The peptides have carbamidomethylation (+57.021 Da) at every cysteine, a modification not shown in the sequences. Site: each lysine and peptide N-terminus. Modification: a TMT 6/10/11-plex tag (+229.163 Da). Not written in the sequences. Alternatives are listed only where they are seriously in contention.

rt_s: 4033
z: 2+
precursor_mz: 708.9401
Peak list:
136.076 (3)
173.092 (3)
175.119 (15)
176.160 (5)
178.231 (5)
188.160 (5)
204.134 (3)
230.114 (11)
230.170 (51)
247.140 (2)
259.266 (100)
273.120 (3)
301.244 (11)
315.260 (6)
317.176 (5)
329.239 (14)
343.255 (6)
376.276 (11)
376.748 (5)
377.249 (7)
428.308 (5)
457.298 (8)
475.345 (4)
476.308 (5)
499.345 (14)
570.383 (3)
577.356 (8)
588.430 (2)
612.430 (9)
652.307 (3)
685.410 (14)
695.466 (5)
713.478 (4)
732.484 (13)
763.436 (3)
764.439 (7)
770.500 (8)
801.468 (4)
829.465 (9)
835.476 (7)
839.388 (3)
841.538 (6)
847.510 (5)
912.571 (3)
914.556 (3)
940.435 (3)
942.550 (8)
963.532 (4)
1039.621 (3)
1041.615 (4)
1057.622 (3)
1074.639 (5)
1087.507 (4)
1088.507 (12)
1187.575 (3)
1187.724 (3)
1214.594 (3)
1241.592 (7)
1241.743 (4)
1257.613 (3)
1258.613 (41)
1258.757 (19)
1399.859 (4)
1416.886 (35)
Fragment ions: 230.17 = tag ion | 315.26 = a1 | 343.26 = b1 | 376.28 = y1 | 457.30 = b2 | 475.35 = y2 | 570.38 = b3 | 588.43 = y3 | 685.41 = b4 | 732.48 = y5 | 801.47 = a6 | 829.47 = b6 | 847.51 = y6 | 914.56 = a7 | 942.55 = b7 | 1041.62 = b8 | 1074.64 = y8 | 1416.89 = prec
Peptide call: LNLDGSLVK
Conf.: very likely, 90%
Could also be: none
Precursor error: -6.9 ppm; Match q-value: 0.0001; Taxon: Bacillus subtilis; Precursor neutral mass: 1415.866 Da; Order taken from the database: G5-S6

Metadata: In terms of species, the sample is from Bacillus subtilis PY79. Recorded for this sample: strain: PY79; material: mature spores; extract: high pH reversed-phase peptide fraction; fraction: 6. Cleaved with trypsin. Spectrometer: Orbitrap Fusion.